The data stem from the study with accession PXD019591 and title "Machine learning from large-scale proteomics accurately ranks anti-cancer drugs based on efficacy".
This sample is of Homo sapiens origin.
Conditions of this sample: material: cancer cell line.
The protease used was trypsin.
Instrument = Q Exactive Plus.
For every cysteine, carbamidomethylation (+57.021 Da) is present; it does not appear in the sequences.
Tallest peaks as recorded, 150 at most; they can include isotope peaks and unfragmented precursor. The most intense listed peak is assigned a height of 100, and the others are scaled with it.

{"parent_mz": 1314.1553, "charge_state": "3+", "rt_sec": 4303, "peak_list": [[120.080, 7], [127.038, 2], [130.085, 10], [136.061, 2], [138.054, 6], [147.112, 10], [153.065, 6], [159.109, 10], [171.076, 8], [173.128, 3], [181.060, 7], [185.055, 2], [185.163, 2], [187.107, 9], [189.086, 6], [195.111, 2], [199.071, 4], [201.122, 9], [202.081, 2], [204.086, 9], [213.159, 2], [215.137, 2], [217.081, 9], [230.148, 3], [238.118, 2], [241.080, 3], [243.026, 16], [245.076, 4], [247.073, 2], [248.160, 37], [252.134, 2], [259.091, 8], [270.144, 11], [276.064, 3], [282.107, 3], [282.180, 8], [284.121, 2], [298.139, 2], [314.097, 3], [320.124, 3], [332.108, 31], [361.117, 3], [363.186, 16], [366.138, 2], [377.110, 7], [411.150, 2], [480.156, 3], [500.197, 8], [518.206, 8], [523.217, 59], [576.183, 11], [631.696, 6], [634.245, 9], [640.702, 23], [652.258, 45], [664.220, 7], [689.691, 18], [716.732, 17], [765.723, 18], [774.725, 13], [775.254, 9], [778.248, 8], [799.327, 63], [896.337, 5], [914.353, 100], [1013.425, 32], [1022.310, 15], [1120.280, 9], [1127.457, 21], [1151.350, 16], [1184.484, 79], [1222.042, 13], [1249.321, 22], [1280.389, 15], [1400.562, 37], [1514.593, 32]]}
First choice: FGDCGGS[Phospho]DDEEESTVISVSEDMNSEGNVDFECDTK (high, 98%)
Mods: phosphorylation on S7; Elemental formula: C153H231N40O74PS3; Calculated monoisotopic mass: 3939.4442 Da; Precursor error: -0.0 ppm; Matched intensity: 77%; Backbone bonds with an ion: 16 of 34; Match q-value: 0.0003; Protein match: Deoxynucleotidyltransferase terminal-interacting protein 2 (DNTTIP2, Q5QJE6)
Explained peaks:
- 120.080: imm. F
- 130.085: y1-NH3
- 147.112: y1
- 171.076: int ST-H2O
- 173.128: int TV-CO
- 185.163: int VI-CO
- 187.107: int SV
- 189.086: int ST
- 199.071: int ES-H2O
- 201.122: int TV
- 202.081: int NS
- 213.159: int VI
- 217.081: int ES
- 230.148: y2-H2O
- 241.080: int EE-H2O
- 245.076: int DE
- 247.073: int DM
- 248.160: y2
- 259.091: int EE
- 276.064: int DC
- 314.097: int SED-H2O
- 320.124: b3
- 332.108: int SED
- 361.117: int DMN
- 363.186: y3
- 377.110: int CDT
- 480.156: b4
- 523.217: y4
- 576.183: b6-H2O
- 634.245: y5-H2O
- 652.258: y5
- 778.248: b8-H3PO4
- 799.327: y6
- 896.337: y7-H2O
- 914.353: y7
- 1013.425: y8
- 1022.310: b10-H3PO4
- 1120.280: b10
- 1127.457: y9
- 1151.350: b11-H3PO4
- 1184.484: y10
- 1249.321: b11
- 1280.389: b12-H3PO4
- 1400.562: y12
- 1514.593: y13